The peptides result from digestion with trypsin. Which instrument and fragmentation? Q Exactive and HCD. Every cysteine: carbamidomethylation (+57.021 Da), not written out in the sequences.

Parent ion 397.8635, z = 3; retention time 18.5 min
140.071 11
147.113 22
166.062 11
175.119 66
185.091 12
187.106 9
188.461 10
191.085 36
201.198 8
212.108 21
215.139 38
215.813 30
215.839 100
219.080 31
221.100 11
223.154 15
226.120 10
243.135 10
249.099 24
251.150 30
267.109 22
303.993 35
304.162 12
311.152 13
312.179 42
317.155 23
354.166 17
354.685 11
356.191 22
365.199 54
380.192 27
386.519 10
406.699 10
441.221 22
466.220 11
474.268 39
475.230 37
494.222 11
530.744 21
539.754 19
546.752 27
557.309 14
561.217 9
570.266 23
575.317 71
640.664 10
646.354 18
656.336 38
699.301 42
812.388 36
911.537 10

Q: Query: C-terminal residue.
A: R = arginine.

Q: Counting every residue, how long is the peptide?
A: Residue count: 9.

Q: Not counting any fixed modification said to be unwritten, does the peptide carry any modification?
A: No, there is none to report.

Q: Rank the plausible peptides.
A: {"LEHLEEEHR": "99%"}

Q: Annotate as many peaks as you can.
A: 175.119 [y1]; 312.179 [y2]; 441.221 [y3]; 570.266 [y4]; 699.301 [y5]; 812.388 [y6]; 406.699 [y6^2]; 475.230 [y7^2]; 317.155 [y7^3]; 539.754 [y8^2]; 243.135 [b2]; 380.192 [b3]; 212.108 [y3-18^2]; 466.220 [y7-18^2]; 530.744 [y8-18^2]; 215.139 [a2]